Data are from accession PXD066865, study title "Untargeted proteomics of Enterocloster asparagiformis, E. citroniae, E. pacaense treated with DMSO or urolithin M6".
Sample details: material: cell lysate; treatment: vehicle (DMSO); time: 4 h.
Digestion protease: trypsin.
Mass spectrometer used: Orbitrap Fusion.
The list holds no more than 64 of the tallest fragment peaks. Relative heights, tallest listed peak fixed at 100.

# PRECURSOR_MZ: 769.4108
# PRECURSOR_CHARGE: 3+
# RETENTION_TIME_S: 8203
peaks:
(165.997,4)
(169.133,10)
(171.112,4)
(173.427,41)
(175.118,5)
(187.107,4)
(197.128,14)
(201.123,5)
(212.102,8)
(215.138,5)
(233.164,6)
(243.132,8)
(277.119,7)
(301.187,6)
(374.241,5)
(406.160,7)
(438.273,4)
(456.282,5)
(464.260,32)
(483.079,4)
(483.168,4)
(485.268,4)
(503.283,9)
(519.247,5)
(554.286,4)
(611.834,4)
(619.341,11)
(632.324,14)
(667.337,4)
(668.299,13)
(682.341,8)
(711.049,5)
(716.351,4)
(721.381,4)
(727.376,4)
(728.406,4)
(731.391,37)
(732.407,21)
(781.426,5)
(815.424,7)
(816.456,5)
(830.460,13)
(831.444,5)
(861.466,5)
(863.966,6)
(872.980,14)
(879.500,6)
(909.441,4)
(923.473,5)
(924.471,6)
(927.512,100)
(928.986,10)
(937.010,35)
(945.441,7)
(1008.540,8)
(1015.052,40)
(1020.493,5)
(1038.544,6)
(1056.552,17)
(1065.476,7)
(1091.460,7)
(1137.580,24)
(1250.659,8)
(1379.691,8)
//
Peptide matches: {"VDKLYIFEELEPVVEEQVK": "99%"}
Mods: none | Calculated mass: 2305.2093 Da | Precursor error: +0.5 ppm | Bonds covered: 12 of 18 | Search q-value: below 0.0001 | Observed mass: 2305.211 Da | Residues the ladder does not order: V1-L4, I6-F7, Q17-K19
Peaks accounted for:
- internal-PV-CO, 169.133
- a2, 187.107
- internal-PV, 197.128
- internal-EL-CO, 215.138
- internal-EL, 243.132
- internal-FE, 277.119
- y3, 374.241
- internal-FEE, 406.160
- b4-H2O, 438.273
- b4, 456.282
- y8(2+), 464.260
- y4-H2O, 485.268
- y4, 503.283
- internal-IFEE, 519.247
- b5, 619.341
- y5, 632.324
- internal-PVVEEQ, 682.341
- y6, 731.391
- y7, 830.460
- b7, 879.500
- y8, 927.512
- b8, 1008.540
- y9-H2O, 1038.544
- y9, 1056.552
- b9, 1137.580
- b10, 1250.659
- b11, 1379.691